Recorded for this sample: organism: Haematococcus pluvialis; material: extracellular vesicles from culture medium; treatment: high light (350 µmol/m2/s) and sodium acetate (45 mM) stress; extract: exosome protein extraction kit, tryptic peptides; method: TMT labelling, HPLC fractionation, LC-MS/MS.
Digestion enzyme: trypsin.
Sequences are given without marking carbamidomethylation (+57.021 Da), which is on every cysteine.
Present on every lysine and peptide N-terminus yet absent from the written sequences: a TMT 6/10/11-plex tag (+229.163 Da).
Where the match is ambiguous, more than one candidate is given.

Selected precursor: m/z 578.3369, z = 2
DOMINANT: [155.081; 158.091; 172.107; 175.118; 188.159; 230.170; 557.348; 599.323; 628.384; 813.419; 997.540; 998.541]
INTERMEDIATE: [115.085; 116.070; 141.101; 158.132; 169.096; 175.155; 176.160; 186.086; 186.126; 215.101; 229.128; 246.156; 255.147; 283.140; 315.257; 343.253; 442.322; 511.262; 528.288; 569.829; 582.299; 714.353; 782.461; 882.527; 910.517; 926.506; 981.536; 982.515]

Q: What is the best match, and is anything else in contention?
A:
1. LVDAPGQAR, 99%

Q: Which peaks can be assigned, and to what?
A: y6 599.32; cleaved tag 230.17; y1 175.12; b3 557.35; b4 628.38; y1-NH3 158.09; y8 813.42; int(PG) 155.08; y5 528.29; y7 714.35; b1 343.25; b6 782.46; b7 910.52; y2-NH3 229.13; int(AP) 169.10; a1 315.26; y5-NH3 511.26; int(GQ) 186.09; b2 442.32; y2 246.16; int(PGQ) 283.14; int(AP-CO) 141.10; precursor-NH3^2 569.83; y6-NH3 582.30; a7 882.53; int(VD) 215.10